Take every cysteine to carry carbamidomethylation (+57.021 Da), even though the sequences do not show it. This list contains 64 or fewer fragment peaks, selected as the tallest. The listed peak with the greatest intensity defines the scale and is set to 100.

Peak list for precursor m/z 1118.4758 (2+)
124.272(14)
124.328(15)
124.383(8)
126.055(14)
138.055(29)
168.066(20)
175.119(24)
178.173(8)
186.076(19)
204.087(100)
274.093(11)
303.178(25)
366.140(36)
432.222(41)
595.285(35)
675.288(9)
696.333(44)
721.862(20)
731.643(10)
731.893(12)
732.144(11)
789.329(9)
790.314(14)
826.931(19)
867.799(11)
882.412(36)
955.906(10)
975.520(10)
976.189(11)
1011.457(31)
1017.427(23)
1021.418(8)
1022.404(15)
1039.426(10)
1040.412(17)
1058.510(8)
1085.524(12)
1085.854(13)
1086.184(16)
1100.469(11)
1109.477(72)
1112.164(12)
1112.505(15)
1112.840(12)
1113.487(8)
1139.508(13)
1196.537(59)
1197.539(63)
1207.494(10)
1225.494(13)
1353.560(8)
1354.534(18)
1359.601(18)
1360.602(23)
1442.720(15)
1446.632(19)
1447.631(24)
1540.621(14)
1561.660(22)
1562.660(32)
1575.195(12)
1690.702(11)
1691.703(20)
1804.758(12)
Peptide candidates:
1. TTN[Deamidated]DLEDSYGQEWTYEQR - 55%
2. none of these - 45%
Fragment ions: 175.12 (y(1)) | 303.18 (y(2)) | 432.22 (y(3)) | 595.29 (y(4)) | 675.29 (b(6)) | 696.33 (y(5)) | 790.31 (b(7)) | 882.41 (y(6)) | 1011.46 (y(7)) | 1017.43 (y(16)++) | 1022.40 (b(9)-H2O) | 1040.41 (b(9)) | 1109.48 (precursor-H2O++) | 1139.51 (y(8)) | 1196.54 (y(9)) | 1197.54 (y(9) M+1) | 1225.49 (b(11)) | 1354.53 (b(12)) | 1359.60 (y(10)) | 1360.60 (y(10) M+1) | 1446.63 (y(11)) | 1447.63 (y(11) M+1) | 1540.62 (b(13)) | 1561.66 (y(12)) | 1562.66 (y(12) M+1) | 1690.70 (y(13)) | 1691.70 (y(13) M+1)

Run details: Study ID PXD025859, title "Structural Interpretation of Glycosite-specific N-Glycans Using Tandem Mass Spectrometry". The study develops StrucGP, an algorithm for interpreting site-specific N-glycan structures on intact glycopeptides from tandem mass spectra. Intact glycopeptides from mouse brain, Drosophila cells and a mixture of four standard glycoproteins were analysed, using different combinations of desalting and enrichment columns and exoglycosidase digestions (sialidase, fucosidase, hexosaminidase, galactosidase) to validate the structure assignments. Proteins reduced (DTT), alkylated (iodoacetamide), trypsin digested twice, desalted on C18/HLB; intact glycopeptides enriched by Oasis MAX and/or ZIC-HILIC in different orders; some treated with exoglycosidases; LC-MS/MS on Orbitrap Fusion Lumos with stepped collision energy. Sample conditions: organism: Mus musculus; material: brain; treatment: untreated; extract: MAX glycopeptide enrichment. Digestion protease: trypsin. The instrument was Orbitrap Fusion Lumos, and the fragmentation method was HCD.